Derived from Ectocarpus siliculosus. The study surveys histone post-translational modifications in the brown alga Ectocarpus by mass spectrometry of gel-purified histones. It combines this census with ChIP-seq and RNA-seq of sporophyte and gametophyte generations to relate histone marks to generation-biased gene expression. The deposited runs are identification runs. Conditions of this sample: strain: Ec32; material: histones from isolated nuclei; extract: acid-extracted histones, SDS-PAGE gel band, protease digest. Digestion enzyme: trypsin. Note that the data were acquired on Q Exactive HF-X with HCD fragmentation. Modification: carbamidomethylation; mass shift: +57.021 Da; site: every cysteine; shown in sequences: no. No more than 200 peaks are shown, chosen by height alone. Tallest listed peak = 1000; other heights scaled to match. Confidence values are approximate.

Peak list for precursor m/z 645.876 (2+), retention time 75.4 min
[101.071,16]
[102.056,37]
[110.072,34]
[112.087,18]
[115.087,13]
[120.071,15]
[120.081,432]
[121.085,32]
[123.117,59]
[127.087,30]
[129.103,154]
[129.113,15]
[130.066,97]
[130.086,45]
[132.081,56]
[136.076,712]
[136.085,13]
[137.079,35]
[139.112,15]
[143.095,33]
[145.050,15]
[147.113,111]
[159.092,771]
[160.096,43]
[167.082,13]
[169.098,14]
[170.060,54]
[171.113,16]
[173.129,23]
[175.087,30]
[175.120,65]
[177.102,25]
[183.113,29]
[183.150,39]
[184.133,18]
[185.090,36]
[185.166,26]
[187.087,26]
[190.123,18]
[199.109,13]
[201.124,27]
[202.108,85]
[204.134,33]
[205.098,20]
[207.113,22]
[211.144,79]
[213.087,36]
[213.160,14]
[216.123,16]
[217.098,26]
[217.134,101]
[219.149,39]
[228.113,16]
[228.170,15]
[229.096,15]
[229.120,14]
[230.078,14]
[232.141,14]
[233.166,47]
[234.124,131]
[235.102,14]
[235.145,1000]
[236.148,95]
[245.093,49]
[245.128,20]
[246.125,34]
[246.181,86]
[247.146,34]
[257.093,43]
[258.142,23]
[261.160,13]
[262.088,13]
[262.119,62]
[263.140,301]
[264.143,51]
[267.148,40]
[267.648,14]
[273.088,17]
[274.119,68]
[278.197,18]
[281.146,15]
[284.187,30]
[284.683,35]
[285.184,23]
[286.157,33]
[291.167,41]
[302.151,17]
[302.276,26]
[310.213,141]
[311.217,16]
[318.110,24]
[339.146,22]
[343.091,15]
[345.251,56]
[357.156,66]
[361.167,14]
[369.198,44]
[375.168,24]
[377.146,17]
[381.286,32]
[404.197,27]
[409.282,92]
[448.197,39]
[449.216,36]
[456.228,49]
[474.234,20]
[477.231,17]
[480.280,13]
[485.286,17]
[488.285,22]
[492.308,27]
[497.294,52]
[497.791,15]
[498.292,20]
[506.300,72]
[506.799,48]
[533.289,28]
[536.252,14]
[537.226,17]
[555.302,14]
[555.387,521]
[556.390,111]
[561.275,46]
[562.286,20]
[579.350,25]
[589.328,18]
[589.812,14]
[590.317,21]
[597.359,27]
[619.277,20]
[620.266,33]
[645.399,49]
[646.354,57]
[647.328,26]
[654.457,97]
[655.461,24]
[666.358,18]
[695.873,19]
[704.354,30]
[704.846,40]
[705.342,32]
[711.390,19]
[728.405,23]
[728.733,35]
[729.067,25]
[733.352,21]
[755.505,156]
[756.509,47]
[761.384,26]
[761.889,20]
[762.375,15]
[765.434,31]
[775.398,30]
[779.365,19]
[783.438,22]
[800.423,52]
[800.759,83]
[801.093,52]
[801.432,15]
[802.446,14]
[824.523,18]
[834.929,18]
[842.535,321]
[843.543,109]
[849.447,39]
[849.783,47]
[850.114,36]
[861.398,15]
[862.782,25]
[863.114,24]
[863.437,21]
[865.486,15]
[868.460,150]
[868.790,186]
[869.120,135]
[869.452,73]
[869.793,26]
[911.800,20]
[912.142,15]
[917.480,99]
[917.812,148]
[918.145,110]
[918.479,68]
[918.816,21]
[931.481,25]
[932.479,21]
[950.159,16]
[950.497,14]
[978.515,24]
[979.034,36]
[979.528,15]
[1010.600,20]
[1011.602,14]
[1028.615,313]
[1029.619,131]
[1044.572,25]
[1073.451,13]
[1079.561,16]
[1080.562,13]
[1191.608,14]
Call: YVWSTVPLVVK (high, 99%)
Modified residues: none
Formula: C64H99N13O15
Calculated mass: 1289.7384 Da
Share of listed intensity explained: 54%
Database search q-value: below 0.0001
Fragment assignments:
235.145: a2
159.092: imm(W)
136.076: imm(Y)
555.387: y5
842.535: y8
1028.615: y9
263.140: b2
755.505: y7
129.103: y1-18
310.213: internal VPL
1029.619: y9 13C
147.113: y1
556.390: y5 13C
843.543: y8 13C
654.457: y6
236.148: a2 13C
409.282: internal VPLV
246.181: y2
211.144: internal PL
506.300: y9-17^2
274.119: internal WS
357.156: internal WST-18
345.251: y3
264.143: b2 13C
506.799: y9-17^2 13C
756.509: y7 13C
130.086: y1-17
160.096: imm(W) 13C
183.150: internal PL-28
449.216: b3
137.079: imm(Y) 13C
246.125: internal WS-28
286.157: internal VW
183.113: internal TV-18
201.124: internal TV
185.166: internal LV-28
375.168: internal WST
655.461: y6 13C
173.129: internal TV-28
474.234: internal VWST
245.128: b2-18
1010.600: y9-18
824.523: y8-18
278.197: y5^2
311.217: internal VPL 13C
228.170: y2-18
536.252: b4
1011.602: y9-18 13C
213.160: internal LV